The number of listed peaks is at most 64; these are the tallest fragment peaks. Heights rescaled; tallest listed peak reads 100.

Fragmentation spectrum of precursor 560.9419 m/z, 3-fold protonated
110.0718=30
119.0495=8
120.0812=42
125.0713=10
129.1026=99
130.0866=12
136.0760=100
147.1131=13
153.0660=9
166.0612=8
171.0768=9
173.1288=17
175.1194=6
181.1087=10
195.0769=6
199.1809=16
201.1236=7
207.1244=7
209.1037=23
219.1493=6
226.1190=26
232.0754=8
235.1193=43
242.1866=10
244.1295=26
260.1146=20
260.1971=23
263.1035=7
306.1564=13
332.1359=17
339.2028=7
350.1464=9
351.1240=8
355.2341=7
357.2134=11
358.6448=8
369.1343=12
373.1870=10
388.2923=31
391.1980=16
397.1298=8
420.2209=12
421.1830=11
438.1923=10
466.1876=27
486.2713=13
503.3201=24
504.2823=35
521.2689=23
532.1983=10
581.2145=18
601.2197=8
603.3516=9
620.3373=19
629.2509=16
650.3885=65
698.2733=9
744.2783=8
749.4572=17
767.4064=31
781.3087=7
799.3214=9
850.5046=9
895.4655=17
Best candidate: DPHAC[Carbamidomethyl]YSTVFDKLK
ID confidence: confident
Theoretical neutral mass: 1679.7977 Da; Precursor mass error: +3.6 ppm; Share of listed intensity explained: 59%; Backbone bonds with an ion: 11 of 13; Species: Bos taurus; Residues the ladder does not order: D1-H3
Interpreted peaks:
110.0718=30 H immonium
119.0495=8 ?
120.0812=42 F immonium
125.0713=10 ?
129.1026=99 y1-H2O
130.0866=12 y1-NH3
136.0760=100 Y immonium
147.1131=13 y1
153.0660=9 ?
166.0612=8 ?
171.0768=9 ?
173.1288=17 ?
175.1194=6 ?
181.1087=10 ?
195.0769=6 b2-H2O
199.1809=16 ?
201.1236=7 ?
207.1244=7 ?
209.1037=23 ?
219.1493=6 ?
226.1190=26 ?
232.0754=8 ?
235.1193=43 ?
242.1866=10 y2-H2O
244.1295=26 ?
260.1146=20 ?
260.1971=23 y2
263.1035=7 ?
306.1564=13 PHA internal
332.1359=17 b3-H2O
339.2028=7 ?
350.1464=9 b3
351.1240=8 ?
355.2341=7 ?
357.2134=11 DKL internal
358.6448=8 ?
369.1343=12 HAC[Carbamidomethyl] internal
373.1870=10 ?
388.2923=31 y3
391.1980=16 FDK internal
397.1298=8 ?
420.2209=12 ?
421.1830=11 b4
438.1923=10 ?
466.1876=27 PHAC[Carbamidomethyl] internal
486.2713=13 ?
503.3201=24 y4
504.2823=35 FDKL internal
521.2689=23 ?
532.1983=10 HAC[Carbamidomethyl]Y internal
581.2145=18 b5
601.2197=8 ?
603.3516=9 ?
620.3373=19 ?
629.2509=16 PHAC[Carbamidomethyl]Y internal
650.3885=65 y5
698.2733=9 ?
744.2783=8 b6
749.4572=17 y6
767.4064=31 ?
781.3087=7 ?
799.3214=9 ?
850.5046=9 y7
895.4655=17 ?

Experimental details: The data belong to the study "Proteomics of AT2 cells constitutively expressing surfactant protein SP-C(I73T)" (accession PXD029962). The sample originates from Mus musculus. Recorded for this sample: strain: C57BL/6J; material: isolated lung alveolar type 2 cells; genotype: wild type (WT/CreERT). For digestion, trypsin was used. For these measurements the instrument was Q Exactive HF and fragmentation was done by HCD.